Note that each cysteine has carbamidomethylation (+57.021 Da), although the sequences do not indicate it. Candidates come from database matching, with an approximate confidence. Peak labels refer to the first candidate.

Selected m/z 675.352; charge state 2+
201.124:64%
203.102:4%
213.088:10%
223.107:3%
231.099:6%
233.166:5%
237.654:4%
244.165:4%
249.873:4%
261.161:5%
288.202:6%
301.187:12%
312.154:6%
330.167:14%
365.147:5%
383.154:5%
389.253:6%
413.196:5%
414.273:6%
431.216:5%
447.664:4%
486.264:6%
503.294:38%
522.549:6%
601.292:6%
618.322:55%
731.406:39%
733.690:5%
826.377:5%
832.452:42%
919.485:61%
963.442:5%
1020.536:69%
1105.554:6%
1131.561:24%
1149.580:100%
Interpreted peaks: y_2 +IR (288.202), y_3 +T (389.253), y_4 +N (503.294), y_5 +D (618.322), y_6 +I (731.406), y_7 +T (832.452), y_8 +S (919.485), y_9 +T (1020.536), y_10 +E (1149.580), b_2 +TV (201.124), b_3 +E (330.167), b_4 +T (431.216), y_4-NH3 (486.264), y_10-H2O (1131.561), b_3-H2O (312.154), ET-CO internal (203.102), ET-H2O internal (213.088), ET internal (231.099)
ID: TVETSTIDNTIR (very strong, 99%)
Modified residues: none | Molecular formula: C55H96N16O23 | Backbone bonds with an ion: 9 of 11 | Order not fixed by the main ion series: T1-V2, I11-R12

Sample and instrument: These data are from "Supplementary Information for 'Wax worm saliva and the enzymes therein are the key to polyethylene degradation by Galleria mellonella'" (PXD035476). Source organism: Galleria mellonella. Conditions of this sample: material: saliva; time: larva; medium: beeswax. Proteins were digested with trypsin. Acquisition was done on Q Exactive HF.